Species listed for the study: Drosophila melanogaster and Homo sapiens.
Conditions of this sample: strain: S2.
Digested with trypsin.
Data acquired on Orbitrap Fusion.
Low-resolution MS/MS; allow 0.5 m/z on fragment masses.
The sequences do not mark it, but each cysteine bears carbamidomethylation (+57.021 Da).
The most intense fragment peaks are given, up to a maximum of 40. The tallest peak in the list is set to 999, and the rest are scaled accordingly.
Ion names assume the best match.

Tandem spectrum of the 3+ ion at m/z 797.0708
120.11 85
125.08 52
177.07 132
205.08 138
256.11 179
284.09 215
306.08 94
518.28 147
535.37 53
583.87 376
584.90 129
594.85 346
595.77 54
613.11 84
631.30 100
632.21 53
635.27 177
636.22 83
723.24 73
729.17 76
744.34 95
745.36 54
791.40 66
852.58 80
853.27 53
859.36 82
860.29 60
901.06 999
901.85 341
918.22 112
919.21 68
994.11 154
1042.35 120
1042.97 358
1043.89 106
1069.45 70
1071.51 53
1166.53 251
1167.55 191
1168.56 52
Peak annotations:
518.28: y4+
631.30: y5+ +L
744.34: y6+ +L
859.36: y7+ +D
1069.45: y9+ +PL
583.87: y10++ +P
852.58: y15++
901.06: y16++ +P
994.11: y17++ +W
1042.97: y18++ +P
205.08: b2+ +GF
306.08: b3+ +T
177.07: a2+
1166.53: y10+ or y20++
120.11: immonium F
632.21: y5+ isotope
745.36: y6+ isotope
Top candidate: GFTPWPGMIVDPPLDLLSQQR with a sodium ion in place of a proton (+21.982 Da); the site is not settled (very likely)